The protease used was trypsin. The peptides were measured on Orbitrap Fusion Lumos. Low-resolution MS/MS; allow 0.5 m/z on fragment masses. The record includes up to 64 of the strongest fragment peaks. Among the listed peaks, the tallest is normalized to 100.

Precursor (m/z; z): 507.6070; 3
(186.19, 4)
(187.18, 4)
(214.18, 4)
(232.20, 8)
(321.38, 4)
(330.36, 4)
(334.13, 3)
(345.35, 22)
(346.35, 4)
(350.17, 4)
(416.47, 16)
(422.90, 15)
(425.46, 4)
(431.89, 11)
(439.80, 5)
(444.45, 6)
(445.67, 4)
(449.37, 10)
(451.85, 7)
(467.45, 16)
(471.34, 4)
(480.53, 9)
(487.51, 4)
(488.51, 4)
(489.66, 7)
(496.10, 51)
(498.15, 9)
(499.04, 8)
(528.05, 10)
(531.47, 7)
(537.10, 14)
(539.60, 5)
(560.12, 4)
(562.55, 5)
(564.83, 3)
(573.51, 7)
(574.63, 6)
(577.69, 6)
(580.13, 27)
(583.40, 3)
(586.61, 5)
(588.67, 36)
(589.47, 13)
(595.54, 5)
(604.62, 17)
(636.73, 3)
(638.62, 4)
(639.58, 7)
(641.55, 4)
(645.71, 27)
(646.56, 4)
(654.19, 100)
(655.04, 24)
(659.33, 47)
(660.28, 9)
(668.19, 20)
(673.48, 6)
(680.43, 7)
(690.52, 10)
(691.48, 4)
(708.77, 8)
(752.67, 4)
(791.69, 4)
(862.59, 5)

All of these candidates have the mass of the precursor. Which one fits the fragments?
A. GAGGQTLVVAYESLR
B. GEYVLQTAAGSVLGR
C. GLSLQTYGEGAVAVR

Option B, GEYVLQTAAGSVLGR. Series b and y, matched ions: 4 for A, 19 for B and 3 for C.

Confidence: very high
Peak annotations: 232.20 [y2]; 345.35 [y3]; 444.45 [y4]; 531.47 [y5]; 588.67 [y6]; 659.33 [y7]; 330.36 [y7++]; 416.47 [y9++]; 480.53 [y10++]; 537.10 [y11++]; 586.61 [y12++]; 668.19 [y13++]; 350.17 [b3]; 449.37 [b4]; 562.55 [b5]; 690.52 [b6]; 862.59 [b8]; 431.89 [b8++]; 467.45 [b9++]; 496.10 [b10++]; 645.71 [b13++]; 528.05 [y11-H2O++]; 673.48 [b6-NH3]; 422.90 [b8-H2O++]; 580.13 [b12-H2O++]; 589.47 [y6 13C]; 660.28 [y7 13C]; 691.48 [b6 13C]